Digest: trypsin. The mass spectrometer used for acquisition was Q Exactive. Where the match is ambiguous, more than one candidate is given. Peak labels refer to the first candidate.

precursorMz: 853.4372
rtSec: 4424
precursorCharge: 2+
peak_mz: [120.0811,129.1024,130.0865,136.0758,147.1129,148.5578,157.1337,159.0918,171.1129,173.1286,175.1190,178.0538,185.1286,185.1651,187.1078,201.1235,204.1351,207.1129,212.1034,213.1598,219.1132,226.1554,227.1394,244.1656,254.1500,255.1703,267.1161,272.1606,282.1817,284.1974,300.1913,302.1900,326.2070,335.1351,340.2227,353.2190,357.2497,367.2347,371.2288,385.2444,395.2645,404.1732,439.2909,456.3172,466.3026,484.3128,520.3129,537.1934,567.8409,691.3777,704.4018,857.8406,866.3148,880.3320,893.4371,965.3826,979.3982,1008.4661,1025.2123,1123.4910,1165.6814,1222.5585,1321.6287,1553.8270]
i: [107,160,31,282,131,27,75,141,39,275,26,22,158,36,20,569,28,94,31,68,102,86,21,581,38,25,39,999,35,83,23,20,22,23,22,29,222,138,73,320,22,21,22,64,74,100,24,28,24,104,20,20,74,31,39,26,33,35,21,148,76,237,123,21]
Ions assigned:
m/z 129.1024: y1-H2O+
m/z 130.0865: y1-NH3+
m/z 136.0758: immonium Y
m/z 147.1129: y1+
m/z 157.1337: LA-CO internal
m/z 173.1286: a2+
m/z 185.1286: LA internal
m/z 185.1651: LV-CO internal
m/z 201.1235: b2+
m/z 213.1598: LV internal
m/z 226.1554: y2-H2O+
m/z 227.1394: y2-NH3+
m/z 244.1656: y2+
m/z 254.1500: b3-H2O+
m/z 272.1606: b3+
m/z 284.1974: ALV internal
m/z 335.1351: GNY internal
m/z 340.2227: y3-NH3+
m/z 357.2497: y3+
m/z 367.2347: b4-H2O+
m/z 385.2444: b4+
m/z 456.3172: a5+
m/z 466.3026: b5-H2O+
m/z 484.3128: b5+
m/z 520.3129: y4+
m/z 691.3777: y6+
m/z 893.4371: y8+
m/z 1008.4661: y9+
m/z 1123.4910: y10+
m/z 1222.5585: y11+
m/z 1321.6287: y12+
Proposed sequence: SLALVVDDSDGNYIPK
Est. probability: 99%
Mods: none | Monoisotopic mass: 1704.8570 Da | Backbone bonds with an ion: 12 of 15 | Neutral mass: 1704.860 Da